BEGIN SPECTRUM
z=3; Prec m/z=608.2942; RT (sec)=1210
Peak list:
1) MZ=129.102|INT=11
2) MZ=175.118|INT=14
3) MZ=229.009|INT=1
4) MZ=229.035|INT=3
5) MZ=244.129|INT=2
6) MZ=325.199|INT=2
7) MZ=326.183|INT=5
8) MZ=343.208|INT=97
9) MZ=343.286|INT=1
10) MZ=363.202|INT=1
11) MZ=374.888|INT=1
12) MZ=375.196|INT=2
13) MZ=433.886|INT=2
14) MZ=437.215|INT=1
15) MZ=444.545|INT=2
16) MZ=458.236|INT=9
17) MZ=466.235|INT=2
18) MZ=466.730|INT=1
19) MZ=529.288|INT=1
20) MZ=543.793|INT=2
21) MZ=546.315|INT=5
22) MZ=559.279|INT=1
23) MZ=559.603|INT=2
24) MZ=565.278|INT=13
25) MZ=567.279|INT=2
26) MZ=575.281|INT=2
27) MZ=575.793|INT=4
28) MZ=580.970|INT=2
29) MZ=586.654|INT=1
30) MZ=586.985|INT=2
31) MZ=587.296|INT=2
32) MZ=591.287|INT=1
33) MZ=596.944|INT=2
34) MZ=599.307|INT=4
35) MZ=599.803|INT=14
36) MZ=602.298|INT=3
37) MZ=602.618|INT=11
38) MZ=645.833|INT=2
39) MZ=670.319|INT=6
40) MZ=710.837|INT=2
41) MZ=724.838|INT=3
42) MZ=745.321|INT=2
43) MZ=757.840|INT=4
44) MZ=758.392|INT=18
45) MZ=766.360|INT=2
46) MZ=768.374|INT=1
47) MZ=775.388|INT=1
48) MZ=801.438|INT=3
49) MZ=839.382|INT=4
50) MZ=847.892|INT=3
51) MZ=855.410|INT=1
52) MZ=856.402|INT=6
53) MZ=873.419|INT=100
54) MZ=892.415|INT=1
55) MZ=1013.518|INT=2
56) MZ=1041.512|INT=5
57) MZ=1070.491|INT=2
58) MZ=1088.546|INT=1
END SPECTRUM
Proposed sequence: KYAEERDRAEAEARE (prob. 90%)
Elemental formula: C74H119N25O29; Error: +0.1 ppm; Intensity explained: 10%; Cleavages seen: 6 of 14; Protein: Myosin-9 (MYH9, P35579); Location: 1459-1473; Order not shown by the fragments: E4-D7, R8-E10, A11-E12, A13-E15
Annotated peaks: prec-NH3(3+) = 602.618, y14-NH3(2+) = 839.382, y13-NH3(2+) = 757.840, y14(2+) = 847.892, b12(2+) = 724.838, prec-H2O(3+) = 602.298, y5 = 575.281, y8(2+) = 466.235, y3 = 375.196, y13(2+) = 766.360, b7 = 892.415, b3 = 363.202
Probably co-isolated: KNFRPDDPAR/2 at m/z 608.31, with y1 = 175.118, y3 = 343.208, y4 = 458.236, b4 = 546.315, y6 = 670.319, b6 = 758.392, b7 = 873.419, b9 = 1041.512

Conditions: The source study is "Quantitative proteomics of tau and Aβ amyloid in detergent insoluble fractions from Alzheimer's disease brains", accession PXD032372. The specimen is from Homo sapiens. Recorded for this sample: material: frontal cortex; clinical group: Alzheimer's disease. Digested with Lys-N. Fragmentation: HCD; instrument: Orbitrap Eclipse.